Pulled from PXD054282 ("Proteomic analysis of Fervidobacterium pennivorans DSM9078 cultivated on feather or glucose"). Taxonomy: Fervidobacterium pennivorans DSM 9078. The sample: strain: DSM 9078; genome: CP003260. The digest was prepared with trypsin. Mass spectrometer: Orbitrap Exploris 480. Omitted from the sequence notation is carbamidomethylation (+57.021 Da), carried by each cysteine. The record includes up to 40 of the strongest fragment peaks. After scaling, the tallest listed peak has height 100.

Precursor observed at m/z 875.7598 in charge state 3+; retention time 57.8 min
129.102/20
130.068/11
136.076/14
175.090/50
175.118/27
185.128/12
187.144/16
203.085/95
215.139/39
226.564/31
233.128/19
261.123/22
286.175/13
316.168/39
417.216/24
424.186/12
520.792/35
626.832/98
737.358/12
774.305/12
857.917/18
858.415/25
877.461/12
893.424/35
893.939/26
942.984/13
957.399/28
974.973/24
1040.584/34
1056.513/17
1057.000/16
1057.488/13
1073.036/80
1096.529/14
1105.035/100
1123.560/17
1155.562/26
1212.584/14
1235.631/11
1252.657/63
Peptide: MAITPYYASLM(+15.99)DPDNPKCPIRR (90%)
Chemical formula: C114H181N31O34S3
Precursor mass error: +1.0 ppm
Cleavages seen: 9 of 21
From protein: L-lysine 2,3-aminomutase (Ferpe_0541, H9UAY6)
Taxon: Fervidobacterium pennivorans
Ion assignments: 175.12 is y1 +R | 1040.58 is y8 | 520.79 is y8^2+ | 1252.66 is y10 +PD | 626.83 is y10^2+ | 857.92 is y14^2+ | 974.97 is y16^2+ +YA | 1056.51 is y17^2+ +Y | 1105.04 is y18^2+ +P | 1155.56 is y19^2+ +T | 203.09 is b2 +MA | 316.17 is b3 +I | 417.22 is b4 +T | 1235.63 is y10-17 | 1073.04 is y18-64^2+ | 1096.53 is y18-17^2+ | 1123.56 is y19-64^2+ | 175.09 is a2 | 185.13 is AI internal | 187.14 is IT-28 internal | 215.14 is IT internal | 233.13 is PY-28 internal | 261.12 is PY internal | 286.18 is AIT internal | 424.19 is PYY internal | 136.08 is imm(Y) | 858.42 is y14^2+ iso1